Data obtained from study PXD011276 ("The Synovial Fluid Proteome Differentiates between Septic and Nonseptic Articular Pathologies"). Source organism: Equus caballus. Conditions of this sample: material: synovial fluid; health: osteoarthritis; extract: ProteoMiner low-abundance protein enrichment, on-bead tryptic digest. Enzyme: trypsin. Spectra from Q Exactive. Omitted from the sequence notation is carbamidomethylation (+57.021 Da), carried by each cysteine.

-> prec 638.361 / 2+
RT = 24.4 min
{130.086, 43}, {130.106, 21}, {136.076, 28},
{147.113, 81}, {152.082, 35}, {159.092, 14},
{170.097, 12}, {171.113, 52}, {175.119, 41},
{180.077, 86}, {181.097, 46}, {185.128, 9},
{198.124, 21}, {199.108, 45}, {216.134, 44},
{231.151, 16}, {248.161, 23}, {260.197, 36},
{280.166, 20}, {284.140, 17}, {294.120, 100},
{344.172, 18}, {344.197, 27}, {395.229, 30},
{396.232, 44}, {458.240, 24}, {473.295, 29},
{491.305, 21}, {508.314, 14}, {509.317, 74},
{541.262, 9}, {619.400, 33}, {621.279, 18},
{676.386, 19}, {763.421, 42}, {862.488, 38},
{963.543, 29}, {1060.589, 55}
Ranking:
1. SKPTVSSSIELK (0.99)
Modified residues: none; Monoisotopic mass: 1274.7082 Da; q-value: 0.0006; Residues the ladder does not order: S1-K2, S7-E10
Fragment ions: [(147.113, "y(1)"), (1060.589, "y(10)"), (199.108, "b(2)-17"), (216.134, "b(2)"), (130.086, "y(1)-17"), (763.421, "y(7)"), (862.488, "y(8)"), (260.197, "y(2)"), (963.543, "y(9)"), (198.124, "b(2)-18"), (676.386, "y(6)")]